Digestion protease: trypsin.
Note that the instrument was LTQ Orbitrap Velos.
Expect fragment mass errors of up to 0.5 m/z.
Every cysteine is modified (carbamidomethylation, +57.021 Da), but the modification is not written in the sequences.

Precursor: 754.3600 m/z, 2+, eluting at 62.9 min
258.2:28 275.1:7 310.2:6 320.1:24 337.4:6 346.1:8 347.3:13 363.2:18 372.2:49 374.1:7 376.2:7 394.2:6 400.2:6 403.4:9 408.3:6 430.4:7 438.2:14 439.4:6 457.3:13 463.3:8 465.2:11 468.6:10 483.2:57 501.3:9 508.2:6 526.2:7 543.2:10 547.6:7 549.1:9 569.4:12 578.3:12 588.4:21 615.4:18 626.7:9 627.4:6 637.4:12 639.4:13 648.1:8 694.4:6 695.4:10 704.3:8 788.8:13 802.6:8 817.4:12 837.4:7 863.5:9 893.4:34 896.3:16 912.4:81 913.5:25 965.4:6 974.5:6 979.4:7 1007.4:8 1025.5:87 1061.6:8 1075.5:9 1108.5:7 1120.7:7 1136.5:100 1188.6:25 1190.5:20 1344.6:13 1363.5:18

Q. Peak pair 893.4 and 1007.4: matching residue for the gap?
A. Gap: 114.0 | Match: asparagine (N) | Residue mass: 114.0

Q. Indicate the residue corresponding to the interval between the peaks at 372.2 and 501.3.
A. The gap equals 129.1 and corresponds to glutamate (E), which has a residue mass of 129.0.

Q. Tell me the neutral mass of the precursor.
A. The m/z less the proton mass (1.00728), all multiplied by 2, is 1506.705 Da.

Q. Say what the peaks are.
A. 275.1 [y2+], 372.2 [y3+], 501.3 [y4+], 615.4 [y5+], 912.4 [y7+], 1025.5 [y8+], 1188.6 [y9+], 320.1 [b3+], 483.2 [b4+], 893.4 [b7+], 1007.4 [b8+], 1136.5 [b9+], 258.2 [y2-NH3+], 465.2 [b4-H2O+], 578.3 [b5-H2O+], 1344.6 [b11-NH3+], 979.4 [a8+], 1108.5 [a9+], 913.5 [y7+ 13C]

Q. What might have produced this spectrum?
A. TAFYICHNEPQK
Estimated probability: 0.99

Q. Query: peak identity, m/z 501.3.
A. The peak at m/z 501.3 is y4+: the last 4 residues (EPQK), charge 1+.